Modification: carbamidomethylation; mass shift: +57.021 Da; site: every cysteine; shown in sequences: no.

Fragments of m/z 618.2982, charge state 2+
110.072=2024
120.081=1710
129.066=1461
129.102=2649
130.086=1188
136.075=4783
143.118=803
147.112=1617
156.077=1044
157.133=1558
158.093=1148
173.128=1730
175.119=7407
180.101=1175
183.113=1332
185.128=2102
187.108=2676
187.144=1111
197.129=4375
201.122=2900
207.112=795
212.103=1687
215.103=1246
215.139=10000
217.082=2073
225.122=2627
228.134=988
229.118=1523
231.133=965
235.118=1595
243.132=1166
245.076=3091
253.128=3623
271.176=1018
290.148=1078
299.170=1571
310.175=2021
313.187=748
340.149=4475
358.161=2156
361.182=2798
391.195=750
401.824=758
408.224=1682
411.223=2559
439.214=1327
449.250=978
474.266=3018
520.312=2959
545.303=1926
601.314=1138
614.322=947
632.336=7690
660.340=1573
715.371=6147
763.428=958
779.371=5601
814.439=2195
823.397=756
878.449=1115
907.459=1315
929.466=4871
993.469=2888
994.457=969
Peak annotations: y1-17 (158.09), y1 (175.12), a2 (215.14), b2-18 (225.12), b2 (243.13), y2 (290.15), b3-18 (340.15), b3 (358.16), y3 (361.18), b4-18 (439.21), y4 (474.27), y5 (545.30), y6-18 (614.32), y6 (632.34), y7-64 (715.37), y7 (779.37), y8-64 (814.44), y8 (878.45), y9-64 (929.47), y9 (993.47)
Possible identities:
1) EIDVM(ox)SAIADR (99%)
Modified residues: oxidation on M5 | Formula: C50H86N14O20S | Theoretical neutral mass: 1234.5864 Da | Explained intensity: 48% | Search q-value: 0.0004 | Measured neutral mass: 1234.582 Da

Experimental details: Proteolytic enzyme: trypsin. Which instrument and fragmentation? Q Exactive and HCD.